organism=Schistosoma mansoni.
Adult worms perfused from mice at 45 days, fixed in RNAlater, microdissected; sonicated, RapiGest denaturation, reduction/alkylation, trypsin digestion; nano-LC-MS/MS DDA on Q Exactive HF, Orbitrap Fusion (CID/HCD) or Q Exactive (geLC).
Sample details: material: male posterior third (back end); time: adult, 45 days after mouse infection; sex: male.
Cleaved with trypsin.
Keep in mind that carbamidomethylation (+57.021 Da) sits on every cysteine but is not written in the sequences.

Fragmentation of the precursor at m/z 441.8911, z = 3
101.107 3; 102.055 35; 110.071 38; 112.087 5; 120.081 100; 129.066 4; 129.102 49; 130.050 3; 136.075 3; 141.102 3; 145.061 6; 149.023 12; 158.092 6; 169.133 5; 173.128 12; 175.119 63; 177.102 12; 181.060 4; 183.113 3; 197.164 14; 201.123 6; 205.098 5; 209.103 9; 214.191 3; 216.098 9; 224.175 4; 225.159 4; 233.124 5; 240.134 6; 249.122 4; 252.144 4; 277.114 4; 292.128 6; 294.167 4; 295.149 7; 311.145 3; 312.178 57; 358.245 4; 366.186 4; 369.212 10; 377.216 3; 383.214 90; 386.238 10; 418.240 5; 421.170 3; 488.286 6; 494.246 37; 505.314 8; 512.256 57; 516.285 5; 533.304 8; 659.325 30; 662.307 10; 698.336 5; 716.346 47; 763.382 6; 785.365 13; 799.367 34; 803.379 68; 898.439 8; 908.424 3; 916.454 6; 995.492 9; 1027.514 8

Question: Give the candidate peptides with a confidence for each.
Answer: TNLPVHEDKDR (very high, 99%)

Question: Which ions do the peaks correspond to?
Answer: 175.119 is y1; 110.071 is imm(H); 102.055 is imm(E); 799.367 is y6; 662.307 is y5; 216.098 is b2; 995.492 is y8; 898.439 is y7; 158.092 is y1-NH3; 418.240 is y3; 112.087 is imm(R-NH3); 101.107 is imm(K)

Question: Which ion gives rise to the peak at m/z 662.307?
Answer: m/z 662.307 is y5: the last 5 residues (EDKDR), charge 1+.

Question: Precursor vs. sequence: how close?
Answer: With a calculated m/z of 441.8932, the error comes to -4.8 ppm.

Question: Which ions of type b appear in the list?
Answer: b2.